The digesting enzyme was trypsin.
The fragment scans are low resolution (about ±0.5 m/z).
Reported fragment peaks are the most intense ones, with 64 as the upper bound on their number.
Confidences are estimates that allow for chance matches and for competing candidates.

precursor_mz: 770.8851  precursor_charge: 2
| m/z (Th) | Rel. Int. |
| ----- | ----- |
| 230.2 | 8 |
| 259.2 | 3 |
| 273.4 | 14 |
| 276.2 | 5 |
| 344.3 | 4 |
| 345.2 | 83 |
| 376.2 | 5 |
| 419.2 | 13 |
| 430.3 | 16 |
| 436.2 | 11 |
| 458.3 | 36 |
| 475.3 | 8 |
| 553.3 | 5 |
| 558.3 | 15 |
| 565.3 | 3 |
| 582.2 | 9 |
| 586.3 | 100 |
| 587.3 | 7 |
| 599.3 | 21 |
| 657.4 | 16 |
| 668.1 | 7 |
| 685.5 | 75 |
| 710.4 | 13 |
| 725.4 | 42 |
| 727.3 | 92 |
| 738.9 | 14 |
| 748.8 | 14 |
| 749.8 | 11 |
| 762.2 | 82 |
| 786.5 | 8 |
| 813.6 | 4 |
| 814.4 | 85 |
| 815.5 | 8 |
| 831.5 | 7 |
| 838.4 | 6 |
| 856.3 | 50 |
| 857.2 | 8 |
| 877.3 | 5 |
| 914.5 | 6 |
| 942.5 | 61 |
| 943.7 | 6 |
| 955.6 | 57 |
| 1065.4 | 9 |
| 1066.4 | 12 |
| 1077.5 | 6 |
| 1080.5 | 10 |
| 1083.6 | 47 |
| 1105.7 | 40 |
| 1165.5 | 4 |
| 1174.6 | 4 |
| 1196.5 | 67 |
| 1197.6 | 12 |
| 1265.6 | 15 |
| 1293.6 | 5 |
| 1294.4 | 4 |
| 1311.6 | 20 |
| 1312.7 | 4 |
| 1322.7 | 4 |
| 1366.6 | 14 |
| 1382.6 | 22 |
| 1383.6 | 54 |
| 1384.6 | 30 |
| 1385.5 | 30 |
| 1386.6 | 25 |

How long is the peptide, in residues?
10 residues in total.

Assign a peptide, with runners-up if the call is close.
{"(+229.16)-DLQVEQYC(+57.02)TR": "99%"}

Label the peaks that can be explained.
259.2 [y2-NH3], 276.2 [y2], 345.2 [b1], 419.2 [y3-NH3], 430.3 [a2], 436.2 [y3], 458.3 [b2], 558.3 [a3], 582.2 [y4-NH3], 586.3 [b3], 587.3 [b3 13C], 599.3 [y4], 657.4 [a4], 685.5 [b4], 710.4 [y5-NH3], 727.3 [y5], 762.2 [prec-H2O 2+], 814.4 [b5], 815.5 [b5 13C], 838.4 [y6-H2O], 856.3 [y6], 857.2 [y6 13C], 914.5 [a6], 942.5 [b6], 943.7 [b6 13C], 955.6 [y7], 1065.4 [y8-H2O], 1066.4 [y8-NH3], 1077.5 [a7], 1083.6 [y8], 1105.7 [b7], 1196.5 [y9], 1197.6 [y9 13C], 1265.6 [b8], 1366.6 [b9]